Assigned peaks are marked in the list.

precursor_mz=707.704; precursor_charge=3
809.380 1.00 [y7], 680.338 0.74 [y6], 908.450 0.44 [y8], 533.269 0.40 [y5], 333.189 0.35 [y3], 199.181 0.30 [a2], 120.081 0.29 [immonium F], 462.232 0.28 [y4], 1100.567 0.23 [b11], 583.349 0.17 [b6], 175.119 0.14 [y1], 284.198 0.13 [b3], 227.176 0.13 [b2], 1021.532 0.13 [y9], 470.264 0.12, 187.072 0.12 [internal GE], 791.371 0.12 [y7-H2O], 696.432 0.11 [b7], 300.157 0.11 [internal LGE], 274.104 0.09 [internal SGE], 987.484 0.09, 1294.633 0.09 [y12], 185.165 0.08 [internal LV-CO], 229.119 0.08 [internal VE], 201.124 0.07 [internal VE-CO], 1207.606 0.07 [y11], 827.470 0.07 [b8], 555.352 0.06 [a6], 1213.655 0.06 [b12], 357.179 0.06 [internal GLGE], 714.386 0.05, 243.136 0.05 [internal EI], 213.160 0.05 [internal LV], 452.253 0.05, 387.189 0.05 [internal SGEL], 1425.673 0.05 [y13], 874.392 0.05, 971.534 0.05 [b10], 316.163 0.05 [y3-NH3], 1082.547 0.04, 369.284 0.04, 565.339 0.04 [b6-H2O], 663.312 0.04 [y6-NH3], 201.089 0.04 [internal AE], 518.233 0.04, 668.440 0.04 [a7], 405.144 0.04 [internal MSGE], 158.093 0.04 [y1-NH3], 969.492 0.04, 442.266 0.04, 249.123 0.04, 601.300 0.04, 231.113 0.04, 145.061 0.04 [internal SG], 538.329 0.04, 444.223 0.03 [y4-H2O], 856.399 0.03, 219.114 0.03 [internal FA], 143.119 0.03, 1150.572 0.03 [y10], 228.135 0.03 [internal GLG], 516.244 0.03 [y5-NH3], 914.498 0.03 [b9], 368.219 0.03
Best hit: IIGLGEIMSGELVEFAEGTR
Certainty: very high, 99%
Calculated monoisotopic mass: 2120.0824 Da | Bond coverage: 15 of 19 | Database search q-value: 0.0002

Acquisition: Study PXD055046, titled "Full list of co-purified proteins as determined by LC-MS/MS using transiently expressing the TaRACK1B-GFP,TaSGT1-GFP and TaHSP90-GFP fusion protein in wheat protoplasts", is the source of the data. Biological source: Triticum aestivum. Conditions of this sample: material: protoplasts; genotype: transient expression of TaSGT1-GFP; treatment: bait TaSGT1-GFP; time: 16 h after transfection; extract: immunoprecipitation eluate. Enzyme: trypsin. Fragmented using HCD.